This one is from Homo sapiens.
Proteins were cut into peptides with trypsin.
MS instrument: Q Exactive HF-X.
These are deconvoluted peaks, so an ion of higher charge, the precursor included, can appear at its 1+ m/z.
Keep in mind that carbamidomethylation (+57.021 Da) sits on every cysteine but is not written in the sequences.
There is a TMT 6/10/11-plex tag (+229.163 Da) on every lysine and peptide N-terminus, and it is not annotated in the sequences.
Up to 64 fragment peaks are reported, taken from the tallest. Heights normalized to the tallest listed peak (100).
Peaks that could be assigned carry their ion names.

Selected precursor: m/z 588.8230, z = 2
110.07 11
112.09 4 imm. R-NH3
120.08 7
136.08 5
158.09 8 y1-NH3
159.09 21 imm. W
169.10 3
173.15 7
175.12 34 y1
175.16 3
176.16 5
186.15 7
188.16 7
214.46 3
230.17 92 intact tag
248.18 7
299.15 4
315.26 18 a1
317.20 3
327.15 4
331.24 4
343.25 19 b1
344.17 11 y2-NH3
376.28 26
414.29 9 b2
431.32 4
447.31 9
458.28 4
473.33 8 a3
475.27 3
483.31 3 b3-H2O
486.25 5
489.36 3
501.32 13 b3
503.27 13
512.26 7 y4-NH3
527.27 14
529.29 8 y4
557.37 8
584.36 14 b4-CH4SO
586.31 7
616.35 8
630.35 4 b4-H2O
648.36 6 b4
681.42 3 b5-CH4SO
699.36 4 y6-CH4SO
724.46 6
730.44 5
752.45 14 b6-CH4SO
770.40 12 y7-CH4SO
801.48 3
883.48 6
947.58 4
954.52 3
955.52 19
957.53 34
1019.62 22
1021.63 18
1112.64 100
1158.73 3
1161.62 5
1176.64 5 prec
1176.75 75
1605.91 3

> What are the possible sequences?
LASM(ox)PAWR
Probability: 98%

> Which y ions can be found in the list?
y1 and y4.

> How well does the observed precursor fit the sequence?
Calculation gives m/z 588.8235, hence an error of -0.8 ppm.

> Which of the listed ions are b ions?
b1, b2, b3 and b4.